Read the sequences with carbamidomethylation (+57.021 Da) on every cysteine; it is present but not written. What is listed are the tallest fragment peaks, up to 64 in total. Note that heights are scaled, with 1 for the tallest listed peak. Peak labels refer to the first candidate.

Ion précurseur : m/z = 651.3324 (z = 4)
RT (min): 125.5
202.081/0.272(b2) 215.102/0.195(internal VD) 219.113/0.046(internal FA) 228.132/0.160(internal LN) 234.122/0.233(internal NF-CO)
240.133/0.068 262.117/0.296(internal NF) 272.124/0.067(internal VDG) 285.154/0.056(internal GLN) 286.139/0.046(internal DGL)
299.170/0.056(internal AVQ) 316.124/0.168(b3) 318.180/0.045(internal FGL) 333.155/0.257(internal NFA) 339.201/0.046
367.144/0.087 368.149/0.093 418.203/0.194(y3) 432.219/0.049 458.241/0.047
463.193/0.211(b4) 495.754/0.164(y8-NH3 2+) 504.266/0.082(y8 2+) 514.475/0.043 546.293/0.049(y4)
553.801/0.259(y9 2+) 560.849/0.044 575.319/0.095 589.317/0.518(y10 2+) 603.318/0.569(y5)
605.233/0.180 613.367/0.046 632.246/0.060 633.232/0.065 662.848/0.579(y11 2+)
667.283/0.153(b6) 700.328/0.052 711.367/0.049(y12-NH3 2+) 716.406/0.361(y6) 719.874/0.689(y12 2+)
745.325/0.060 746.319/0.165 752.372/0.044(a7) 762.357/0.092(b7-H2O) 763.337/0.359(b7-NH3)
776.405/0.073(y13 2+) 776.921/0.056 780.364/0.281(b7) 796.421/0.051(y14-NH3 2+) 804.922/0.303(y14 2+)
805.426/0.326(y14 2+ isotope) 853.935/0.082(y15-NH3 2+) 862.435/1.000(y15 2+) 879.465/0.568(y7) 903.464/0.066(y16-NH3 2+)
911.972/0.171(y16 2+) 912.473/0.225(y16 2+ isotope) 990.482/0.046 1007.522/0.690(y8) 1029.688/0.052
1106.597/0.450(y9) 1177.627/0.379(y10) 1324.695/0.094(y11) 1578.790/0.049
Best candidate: NSNFFGLVDGLNFAVQYLGKNER
Confidence in the match: 0.99
PTMs: none
Chemical formula: C118H176N32O35
Mass error: +1.1 ppm
Backbone bonds with an ion: 18 of 22
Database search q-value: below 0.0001
Protein match: Outer membrane porin F (ompF, P02931)
Residues: 163-185
Taxon: Escherichia coli

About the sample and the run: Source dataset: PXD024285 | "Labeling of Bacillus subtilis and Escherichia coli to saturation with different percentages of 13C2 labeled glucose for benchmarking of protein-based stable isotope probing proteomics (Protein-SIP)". Species in the dataset: Escherichia coli and Bacillus subtilis subsp. subtilis 6051-HGW. Benchmark for protein-based stable isotope probing: Escherichia coli and Bacillus subtilis pure cultures were grown to saturation labeling with glucose in which 0 to 10% was replaced by single-carbon labeled 13C2 glucose (eight levels, triplicate cultures). Proteomes were measured to test algorithms estimating 13C content of peptides. Conditions of this sample: strain: K12; material: cells; medium: M9 minimal medium with glucose; treatment: glucose-2-13C labeling; dose: 0% 13C2 glucose (natural abundance). Protein digestion was performed with trypsin. Recorded with HCD fragmentation (instrument: Q Exactive Plus).